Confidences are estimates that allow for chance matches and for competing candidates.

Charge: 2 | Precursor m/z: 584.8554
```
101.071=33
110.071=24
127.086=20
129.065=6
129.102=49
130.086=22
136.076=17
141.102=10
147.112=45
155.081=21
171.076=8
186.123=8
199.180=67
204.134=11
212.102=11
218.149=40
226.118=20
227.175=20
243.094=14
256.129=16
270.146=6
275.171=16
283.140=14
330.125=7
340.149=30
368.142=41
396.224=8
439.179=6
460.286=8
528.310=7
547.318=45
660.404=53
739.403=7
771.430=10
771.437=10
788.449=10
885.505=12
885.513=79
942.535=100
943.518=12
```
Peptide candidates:
1. LLGPQLSK(cam)AGK [fairly confident]
Modified residues: carbamidomethylation on K8
Formula: C52H93N15O15
Monoisotopic mass: 1167.6976 Da
Error: -1.1 ppm
Matched intensity: 70%
Bonds covered: 9 of 10
From protein: Ribosomal protein (DASC09_042810, A0AAV5QQF4)
Protein positions: 123-133
Precursor neutral mass: 1167.696 Da
Ion assignments:
* 942.535 = y9
* 885.513 = y8
* 199.180 = a2
* 660.404 = y6
* 129.102 = y1-H2O
* 147.112 = y1
* 547.318 = y5
* 101.071 = Q immonium
* 130.086 = y1-NH3
* 155.081 = internal-GP
* 127.086 = internal-GP-CO
* 227.175 = b2
* 226.118 = internal-PQ
* 275.171 = y3
* 283.140 = internal-GPQ
* 204.134 = y2
* 771.437 = y7-NH3
* 186.123 = y2-H2O
* 396.224 = internal-LGPQ
* 460.286 = y4
* 528.310 = y10^2+
* 129.065 = internal-AG

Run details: Sample from Saccharomycopsis capsularis. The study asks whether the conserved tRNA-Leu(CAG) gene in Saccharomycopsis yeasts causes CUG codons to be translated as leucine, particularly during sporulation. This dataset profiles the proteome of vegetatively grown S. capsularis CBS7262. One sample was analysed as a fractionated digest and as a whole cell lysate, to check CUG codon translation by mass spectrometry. Proteins were digested with trypsin. Which instrument? Q Exactive. Fragment m/z values are singly charged equivalents where a charge could be assigned, and as recorded otherwise.